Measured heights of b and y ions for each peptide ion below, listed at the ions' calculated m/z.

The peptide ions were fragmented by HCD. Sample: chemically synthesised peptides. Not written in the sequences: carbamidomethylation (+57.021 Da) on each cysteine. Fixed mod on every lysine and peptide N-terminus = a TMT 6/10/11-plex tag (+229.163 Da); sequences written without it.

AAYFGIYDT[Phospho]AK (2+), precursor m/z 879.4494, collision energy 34
  301.207 / 710 = b1
  372.244 / 970 = b2
  376.276 / 760 = y1
  447.313 / 1000 = y2
  535.308 / 960 = b3
  628.327 / 60 = y3
  682.376 / 460 = b4
  739.398 / 640 = b5
  852.482 / 620 = b6
  906.417 / 50 = y5
  1015.545 / 190 = b7
  1076.523 / 30 = y7
  1130.572 / 420 = b8
  1223.591 / 30 = y8

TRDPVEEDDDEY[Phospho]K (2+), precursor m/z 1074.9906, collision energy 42
  331.218 / 170 = b1
  376.276 / 620 = y1
  487.319 / 360 = b2
  602.346 / 1000 = b3
  619.305 / 190 = y2
  701.320 / 50 = b10^2
  748.348 / 160 = y3
  863.375 / 210 = y4
  927.510 / 150 = b6
  978.402 / 130 = y5
  1056.552 / 70 = b7
  1171.579 / 220 = b8
  1286.606 / 160 = b9

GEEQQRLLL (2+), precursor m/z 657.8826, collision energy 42
  132.102 / 60 = y1
  245.186 / 180 = y2
  287.192 / 230 = b1
  416.234 / 620 = b2
  479.251 / 770 = b6^2
  514.371 / 100 = y4
  514.790 / 60 = y8^2
  535.793 / 200 = b7^2
  545.277 / 1000 = b3
  592.335 / 100 = b8^2
  642.430 / 80 = y5
  673.335 / 780 = b4
  770.488 / 190 = y6
  801.394 / 310 = b5
  899.531 / 150 = y7

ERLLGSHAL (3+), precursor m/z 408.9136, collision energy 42
  132.102 / 922 = y1
  203.139 / 247 = y2
  258.161 / 935 = b2^2
  314.703 / 234 = b3^2
  340.198 / 39 = y3
  359.213 / 338 = b1
  371.245 / 208 = b4^2
  399.755 / 857 = b5^2
  433.764 / 39 = y8^2
  443.271 / 1000 = b6^2
  484.251 / 26 = y5
  511.801 / 65 = b7^2
  515.314 / 156 = b2
  628.398 / 78 = b3
  741.482 / 52 = b4
  798.503 / 169 = b5
  866.521 / 26 = y8
  885.536 / 143 = b6

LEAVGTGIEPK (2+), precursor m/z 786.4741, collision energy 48
  343.254 / 400 = b1
  376.276 / 230 = y1
  472.297 / 1000 = b2
  473.328 / 700 = y2
  543.334 / 570 = b3
  602.371 / 40 = y3
  642.402 / 190 = b4
  699.424 / 120 = b5
  772.477 / 60 = y5
  800.472 / 70 = b6
  857.493 / 130 = b7
  930.546 / 20 = y7
  970.577 / 20 = b8

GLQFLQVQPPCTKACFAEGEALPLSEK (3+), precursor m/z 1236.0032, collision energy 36
  287.192 / 82 = b1
  376.276 / 315 = y1
  400.276 / 192 = b2
  505.318 / 110 = y2
  528.334 / 411 = b3
  592.350 / 274 = y3
  675.403 / 452 = b4
  705.434 / 27 = y4
  788.487 / 438 = b5
  802.487 / 1000 = y5
  915.571 / 192 = y6
  916.545 / 753 = b6
  978.561 / 96 = b13^2
  986.608 / 151 = y7
  1014.079 / 55 = b14^2
  1015.614 / 507 = b7
  1054.577 / 27 = y15^2
  1094.095 / 55 = b15^2
  1105.101 / 27 = y16^2
  1115.651 / 123 = y8
  1143.672 / 849 = b8
  1167.629 / 55 = b16^2
  1172.672 / 247 = y9
  1185.116 / 55 = y17^2
  1203.147 / 27 = b17^2
  1233.642 / 123 = y18^2
  1267.669 / 55 = b18^2
  1282.169 / 699 = y19^2
  1296.179 / 27 = b19^2
  1301.715 / 82 = y10
  1346.198 / 41 = y20^2
  1360.701 / 55 = b20^2
  1372.752 / 68 = y11
  1395.732 / 41 = y21^2
  1396.219 / 68 = b21^2
  1452.761 / 41 = b22^2
  1459.761 / 27 = y22^2
  1519.821 / 27 = y12
  1679.851 / 27 = y13
  1750.888 / 27 = y14

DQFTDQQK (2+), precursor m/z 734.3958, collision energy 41
  345.197 / 960 = b1
  376.276 / 520 = y1
  473.256 / 520 = b2
  504.334 / 290 = y2
  620.324 / 340 = b3
  632.393 / 470 = y3
  721.372 / 170 = b4
  747.420 / 130 = y4
  836.399 / 1000 = b5
  848.468 / 240 = y5
  964.457 / 230 = b6
  995.536 / 150 = y6
  1092.516 / 120 = b7
  1123.594 / 130 = y7